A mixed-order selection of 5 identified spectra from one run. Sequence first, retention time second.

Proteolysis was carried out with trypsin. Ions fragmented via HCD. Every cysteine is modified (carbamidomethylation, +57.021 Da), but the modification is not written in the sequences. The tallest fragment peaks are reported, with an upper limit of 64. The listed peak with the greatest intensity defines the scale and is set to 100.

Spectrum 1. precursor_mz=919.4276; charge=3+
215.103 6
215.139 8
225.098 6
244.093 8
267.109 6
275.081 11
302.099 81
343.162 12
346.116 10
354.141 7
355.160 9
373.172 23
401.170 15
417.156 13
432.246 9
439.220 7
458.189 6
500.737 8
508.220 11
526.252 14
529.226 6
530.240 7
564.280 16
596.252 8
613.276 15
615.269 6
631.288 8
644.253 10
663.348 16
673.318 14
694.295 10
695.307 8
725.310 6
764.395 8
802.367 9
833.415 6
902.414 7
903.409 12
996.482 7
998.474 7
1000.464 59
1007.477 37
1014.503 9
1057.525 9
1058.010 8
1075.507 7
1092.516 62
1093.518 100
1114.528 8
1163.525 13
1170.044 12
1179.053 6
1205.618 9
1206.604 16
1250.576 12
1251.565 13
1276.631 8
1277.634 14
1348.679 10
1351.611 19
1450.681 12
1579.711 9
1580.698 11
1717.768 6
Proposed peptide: ADDVQDVPLSHEVTSYPTEFSYEK (almost certain)
Peak identities:
215.103 6 int. DV
215.139 8 ?
225.098 6 int. SH
244.093 8 int. QD
267.109 6 int. HE
275.081 11 ?
302.099 81 b3+
343.162 12 int. DVQ
346.116 10 ?
354.141 7 int. SHE
355.160 9 ?
373.172 23 a4+
401.170 15 b4+
417.156 13 ?
432.246 9 ?
439.220 7 y3+
458.189 6 int. DDVQ
500.737 8 y8++
508.220 11 ?
526.252 14 y4+
529.226 6 b5+
530.240 7 ?
564.280 16 int. PLSHE
596.252 8 ?
613.276 15 ?
615.269 6 ?
631.288 8 ?
644.253 10 b6+
663.348 16 int. PLSHEV
673.318 14 y5+
694.295 10 ?
695.307 8 ?
725.310 6 b7-H2O+
764.395 8 ?
802.367 9 y6+
833.415 6 ?
902.414 7 y15++
903.409 12 y7+
996.482 7 ?
998.474 7 y17-H2O++
1000.464 59 y8+
1007.477 37 y17++
1014.503 9 ?
1057.525 9 ?
1058.010 8 ?
1075.507 7 ?
1092.516 62 ?
1093.518 100 ?
1114.528 8 y19++
1163.525 13 y9+
1170.044 12 y20-NH3++
1179.053 6 ?
1205.618 9 ?
1206.604 16 ?
1250.576 12 y10+
1251.565 13 ?
1276.631 8 ?
1277.634 14 ?
1348.679 10 ?
1351.611 19 y11+
1450.681 12 y12+
1579.711 9 y13+
1580.698 11 ?
1717.768 6 ?
Recorded at 54.1 min

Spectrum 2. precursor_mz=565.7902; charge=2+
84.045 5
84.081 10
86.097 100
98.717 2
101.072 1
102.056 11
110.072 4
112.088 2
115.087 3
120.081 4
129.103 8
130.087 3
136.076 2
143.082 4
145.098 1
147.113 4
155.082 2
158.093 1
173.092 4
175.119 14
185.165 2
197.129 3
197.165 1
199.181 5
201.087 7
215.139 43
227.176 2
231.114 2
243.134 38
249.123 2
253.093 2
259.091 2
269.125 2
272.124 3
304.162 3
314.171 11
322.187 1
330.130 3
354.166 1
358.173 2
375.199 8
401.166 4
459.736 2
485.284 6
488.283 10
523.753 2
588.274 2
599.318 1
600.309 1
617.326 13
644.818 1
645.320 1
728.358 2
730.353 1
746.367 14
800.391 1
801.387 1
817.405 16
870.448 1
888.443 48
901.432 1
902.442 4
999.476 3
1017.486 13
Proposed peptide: IEAAEEIAER (almost certain)
Peak identities:
84.045 5 E-H2O immonium
84.081 10 ?
86.097 100 L/I immonium
98.717 2 ?
101.072 1 ?
102.056 11 E immonium
110.072 4 ?
112.088 2 R-NH3 immonium
115.087 3 int. AA-CO
120.081 4 ?
129.103 8 ?
130.087 3 ?
136.076 2 ?
143.082 4 int. AA
145.098 1 ?
147.113 4 ?
155.082 2 ?
158.093 1 y1-NH3+
173.092 4 int. EA-CO
175.119 14 y1+
185.165 2 ?
197.129 3 ?
197.165 1 ?
199.181 5 ?
201.087 7 int. EA
215.139 43 a2+
227.176 2 ?
231.114 2 ?
243.134 38 b2+
249.123 2 ?
253.093 2 ?
259.091 2 int. EE
269.125 2 ?
272.124 3 int. EAA
304.162 3 y2+
314.171 11 b3+
322.187 1 ?
330.130 3 int. AEE
354.166 1 ?
358.173 2 y3-NH3+
375.199 8 y3+
401.166 4 int. EAAE
459.736 2 ?
485.284 6 ?
488.283 10 y4+
523.753 2 ?
588.274 2 ?
599.318 1 y5-H2O+
600.309 1 ?
617.326 13 y5+
644.818 1 ?
645.320 1 ?
728.358 2 y6-H2O+
730.353 1 ?
746.367 14 y6+
800.391 1 ?
801.387 1 ?
817.405 16 y7+
870.448 1 ?
888.443 48 y8+
901.432 1 ?
902.442 4 ?
999.476 3 y9-H2O+
1017.486 13 y9+
Probable second peptide in the scan: LLTAEDPNVR (2+, m/z 564.31): 227.176 [b2+], 485.284 [y4+], 600.309 [y5+], 800.391 [y7+], 901.432 [y8+]
Recorded at 25.1 min

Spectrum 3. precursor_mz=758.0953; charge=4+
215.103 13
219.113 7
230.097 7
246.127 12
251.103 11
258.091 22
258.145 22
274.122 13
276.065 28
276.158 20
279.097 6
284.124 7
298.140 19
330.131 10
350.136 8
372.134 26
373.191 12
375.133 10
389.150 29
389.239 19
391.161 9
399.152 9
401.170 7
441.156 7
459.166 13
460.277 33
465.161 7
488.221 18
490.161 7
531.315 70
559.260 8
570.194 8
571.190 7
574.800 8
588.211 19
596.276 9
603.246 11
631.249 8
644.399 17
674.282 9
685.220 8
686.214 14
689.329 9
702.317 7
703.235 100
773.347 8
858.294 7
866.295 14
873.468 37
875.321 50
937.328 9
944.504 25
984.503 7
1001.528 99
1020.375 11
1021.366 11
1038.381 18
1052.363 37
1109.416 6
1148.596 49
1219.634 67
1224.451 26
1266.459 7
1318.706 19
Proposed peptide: TAPCNSEDYADVDCLVAFGADNIAAIEK (almost certain)
Peak identities:
215.103 13 int. DV
219.113 7 int. AF
230.097 7 int. PC-CO
246.127 12 int. CL-CO
251.103 11 int. DY-CO
258.091 22 int. PC
258.145 22 y2-H2O+
274.122 13 int. CL
276.065 28 int. DC
276.158 20 y2+
279.097 6 int. DY
284.124 7 ?
298.140 19 ?
330.131 10 int. DVD
350.136 8 int. DYA
372.134 26 int. PCN
373.191 12 int. CLV
375.133 10 int. VDC
389.150 29 int. DCL
389.239 19 y3+
391.161 9 int. FGAD
399.152 9 ?
401.170 7 int. ADVD
441.156 7 ?
459.166 13 int. PCNS
460.277 33 y4+
465.161 7 int. DYAD
488.221 18 int. VDCL
490.161 7 int. DVDC
531.315 70 y5+
559.260 8 ?
570.194 8 ?
571.190 7 ?
574.800 8 y11++
588.211 19 int. PCNSE
596.276 9 ?
603.246 11 ?
631.249 8 b6+
644.399 17 y6+
674.282 9 ?
685.220 8 ?
686.214 14 ?
689.329 9 ?
702.317 7 ?
703.235 100 int. PCNSED
773.347 8 ?
858.294 7 b8-NH3+
866.295 14 ?
873.468 37 y8+
875.321 50 b8+
937.328 9 ?
944.504 25 y9+
984.503 7 y10-NH3+
1001.528 99 y10+
1020.375 11 b9-H2O+
1021.366 11 b9-NH3+
1038.381 18 b9+
1052.363 37 ?
1109.416 6 b10+
1148.596 49 y11+
1219.634 67 y12+
1224.451 26 b11+
1266.459 7 ?
1318.706 19 y13+
Recorded at 83.9 min

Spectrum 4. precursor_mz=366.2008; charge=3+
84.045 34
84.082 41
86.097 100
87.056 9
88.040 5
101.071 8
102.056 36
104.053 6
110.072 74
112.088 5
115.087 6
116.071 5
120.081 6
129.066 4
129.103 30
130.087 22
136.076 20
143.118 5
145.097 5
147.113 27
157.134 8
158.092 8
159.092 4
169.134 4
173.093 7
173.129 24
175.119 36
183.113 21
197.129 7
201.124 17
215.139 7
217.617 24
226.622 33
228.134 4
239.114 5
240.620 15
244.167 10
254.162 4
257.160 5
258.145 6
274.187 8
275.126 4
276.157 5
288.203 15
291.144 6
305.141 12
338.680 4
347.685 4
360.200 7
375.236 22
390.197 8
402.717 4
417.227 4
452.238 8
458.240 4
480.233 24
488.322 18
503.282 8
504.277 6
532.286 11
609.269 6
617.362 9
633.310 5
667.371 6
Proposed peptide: ERGHELTVR (almost certain)
Peak identities:
84.045 34 E-H2O immonium
84.082 41 ?
86.097 100 L/I immonium
87.056 9 ?
88.040 5 ?
101.071 8 ?
102.056 36 a1+
104.053 6 ?
110.072 74 H immonium
112.088 5 R-NH3 immonium
115.087 6 ?
116.071 5 ?
120.081 6 ?
129.066 4 ?
129.103 30 ?
130.087 22 ?
136.076 20 ?
143.118 5 ?
145.097 5 ?
147.113 27 ?
157.134 8 ?
158.092 8 y1-NH3+
159.092 4 ?
169.134 4 ?
173.093 7 ?
173.129 24 int. TV-CO
175.119 36 y1+
183.113 21 int. TV-H2O
197.129 7 int. LT-H2O
201.124 17 int. TV
215.139 7 int. LT
217.617 24 ?
226.622 33 ?
228.134 4 ?
239.114 5 ?
240.620 15 b4++
244.167 10 ?
254.162 4 ?
257.160 5 y2-NH3+
258.145 6 ?
274.187 8 y2+
275.126 4 ?
276.157 5 ?
288.203 15 ?
291.144 6 ?
305.141 12 b5++
338.680 4 ?
347.685 4 ?
360.200 7 prec-H2O+++
375.236 22 y3+
390.197 8 ?
402.717 4 ?
417.227 4 ?
452.238 8 a4+
458.240 4 ?
480.233 24 b4+
488.322 18 y4+
503.282 8 ?
504.277 6 ?
532.286 11 ?
609.269 6 b5+
617.362 9 y5+
633.310 5 ?
667.371 6 ?
Recorded at 9.1 min

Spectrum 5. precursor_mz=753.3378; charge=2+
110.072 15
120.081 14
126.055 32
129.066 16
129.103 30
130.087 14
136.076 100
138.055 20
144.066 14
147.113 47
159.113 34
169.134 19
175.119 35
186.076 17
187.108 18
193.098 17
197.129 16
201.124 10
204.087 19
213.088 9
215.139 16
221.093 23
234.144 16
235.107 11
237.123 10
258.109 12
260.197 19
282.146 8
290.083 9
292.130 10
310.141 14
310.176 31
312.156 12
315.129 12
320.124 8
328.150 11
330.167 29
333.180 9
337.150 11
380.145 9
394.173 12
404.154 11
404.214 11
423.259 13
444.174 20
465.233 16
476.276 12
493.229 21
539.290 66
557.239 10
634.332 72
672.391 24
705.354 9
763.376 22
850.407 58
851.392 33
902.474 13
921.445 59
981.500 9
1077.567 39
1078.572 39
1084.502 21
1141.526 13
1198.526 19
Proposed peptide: YGSGGYASEPYAQR (almost certain)
Peak identities:
110.072 15 ?
120.081 14 ?
126.055 32 ?
129.066 16 ?
129.103 30 ?
130.087 14 ?
136.076 100 Y immonium
138.055 20 ?
144.066 14 ?
147.113 47 ?
159.113 34 ?
169.134 19 ?
175.119 35 y1+
186.076 17 ?
187.108 18 ?
193.098 17 a2+
197.129 16 ?
201.124 10 ?
204.087 19 ?
213.088 9 ?
215.139 16 ?
221.093 23 b2+
234.144 16 ?
235.107 11 ?
237.123 10 ?
258.109 12 ?
260.197 19 ?
282.146 8 ?
290.083 9 ?
292.130 10 int. GYA
310.141 14 ?
310.176 31 ?
312.156 12 ?
315.129 12 ?
320.124 8 ?
328.150 11 ?
330.167 29 ?
333.180 9 ?
337.150 11 ?
380.145 9 ?
394.173 12 ?
404.154 11 b5-H2O+
404.214 11 ?
423.259 13 ?
444.174 20 ?
465.233 16 ?
476.276 12 ?
493.229 21 ?
539.290 66 ?
557.239 10 ?
634.332 72 y5+
672.391 24 ?
705.354 9 ?
763.376 22 y6+
850.407 58 y7+
851.392 33 ?
902.474 13 ?
921.445 59 y8+
981.500 9 ?
1077.567 39 ?
1078.572 39 ?
1084.502 21 y9+
1141.526 13 y10+
1198.526 19 ?
Recorded at 24.0 min